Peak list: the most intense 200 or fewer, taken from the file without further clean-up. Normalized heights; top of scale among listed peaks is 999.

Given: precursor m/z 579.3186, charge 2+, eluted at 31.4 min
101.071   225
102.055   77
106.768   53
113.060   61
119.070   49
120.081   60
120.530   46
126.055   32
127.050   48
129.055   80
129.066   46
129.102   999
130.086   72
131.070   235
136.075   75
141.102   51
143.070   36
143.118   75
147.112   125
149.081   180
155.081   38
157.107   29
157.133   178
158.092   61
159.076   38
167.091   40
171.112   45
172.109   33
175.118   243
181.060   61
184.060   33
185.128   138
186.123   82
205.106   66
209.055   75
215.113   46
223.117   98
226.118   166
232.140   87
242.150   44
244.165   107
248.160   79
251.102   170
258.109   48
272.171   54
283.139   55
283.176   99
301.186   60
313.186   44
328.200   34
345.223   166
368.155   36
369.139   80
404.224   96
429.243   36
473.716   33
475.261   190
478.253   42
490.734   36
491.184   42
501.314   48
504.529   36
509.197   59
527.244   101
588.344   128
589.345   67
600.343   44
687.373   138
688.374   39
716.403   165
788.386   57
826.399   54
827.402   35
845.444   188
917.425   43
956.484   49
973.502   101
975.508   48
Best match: ALQEQLATQR (prob. 99%)
Molecular formula: C48H84N16O17
Explained intensity: 28%
Cleavages seen: 7 of 9
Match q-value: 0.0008
Residues the ladder does not order: A1-L2, T8-Q9
What each peak is: y1 175.118 | y3 404.224 | y4 475.261 | y5 588.344 | y6 716.403 | y7 845.444 | y8 973.502 | b2 185.128 | b3 313.186 | y1-H2O 157.107 | y1-NH3 158.092 | y8-NH3 956.484 | y8-H2O++ 478.253 | a2 157.133 | immonium Q 101.071 | immonium E 102.055 | y5 13C 589.345

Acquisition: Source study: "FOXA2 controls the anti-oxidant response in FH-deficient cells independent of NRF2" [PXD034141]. The material is from Mus musculus. Sample details: strain: Fh1fl/fl cell line; material: cells; genotype: wild type (Fh1 floxed); time: 48 hours culture; extract: RIME immunoprecipitation, on-bead tryptic digest. Protease used: trypsin. MS instrument: Q Exactive HF | fragmentation: HCD.